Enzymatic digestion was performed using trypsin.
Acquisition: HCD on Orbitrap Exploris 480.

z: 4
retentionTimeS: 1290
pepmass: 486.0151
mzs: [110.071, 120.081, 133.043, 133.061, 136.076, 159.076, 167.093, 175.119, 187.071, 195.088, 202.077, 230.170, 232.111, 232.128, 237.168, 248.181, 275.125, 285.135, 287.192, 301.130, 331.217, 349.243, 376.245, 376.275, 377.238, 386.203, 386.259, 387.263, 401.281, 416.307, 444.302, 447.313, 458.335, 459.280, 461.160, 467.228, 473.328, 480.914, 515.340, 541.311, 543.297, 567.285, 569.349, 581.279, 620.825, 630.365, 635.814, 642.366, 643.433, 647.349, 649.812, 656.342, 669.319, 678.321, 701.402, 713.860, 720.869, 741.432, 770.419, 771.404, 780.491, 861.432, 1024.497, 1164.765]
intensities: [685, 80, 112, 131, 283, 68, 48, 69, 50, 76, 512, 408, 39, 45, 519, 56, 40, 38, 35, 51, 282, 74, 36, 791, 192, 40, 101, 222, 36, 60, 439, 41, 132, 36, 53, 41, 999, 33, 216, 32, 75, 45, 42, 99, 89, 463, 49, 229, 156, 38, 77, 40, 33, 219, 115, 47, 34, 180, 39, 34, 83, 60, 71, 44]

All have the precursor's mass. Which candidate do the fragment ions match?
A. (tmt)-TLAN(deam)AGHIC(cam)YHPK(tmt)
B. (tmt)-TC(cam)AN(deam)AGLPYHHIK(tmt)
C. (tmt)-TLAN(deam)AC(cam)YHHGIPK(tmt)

Answer: C
b and y ions matched: 11 for A, 2 for B and 19 for C.

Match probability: 0.99
Fragment ions: [(110.071, "H immonium"), (133.043, "C(cam) immonium"), (136.076, "Y immonium"), (159.076, "internal AN(deam)-CO"), (167.093, "internal HG-CO"), (187.071, "internal AN(deam)"), (195.088, "internal HG"), (230.170, "cleaved tag"), (237.168, "y2²⁺"), (275.125, "internal HH"), (301.130, "internal YH"), (331.217, "b1"), (376.275, "y1"), (416.307, "a2"), (444.302, "b2"), (459.280, "y6²⁺"), (461.160, "internal C(cam)YH"), (473.328, "y2"), (515.340, "b3"), (581.279, "b8²⁺"), (620.825, "y8²⁺"), (630.365, "b4"), (643.433, "y4"), (649.812, "b9²⁺"), (656.342, "y9²⁺"), (669.319, "b10-H2O²⁺"), (678.321, "b10²⁺"), (701.402, "b5"), (713.860, "y10²⁺"), (780.491, "y5"), (861.432, "b6"), (1024.497, "b7")]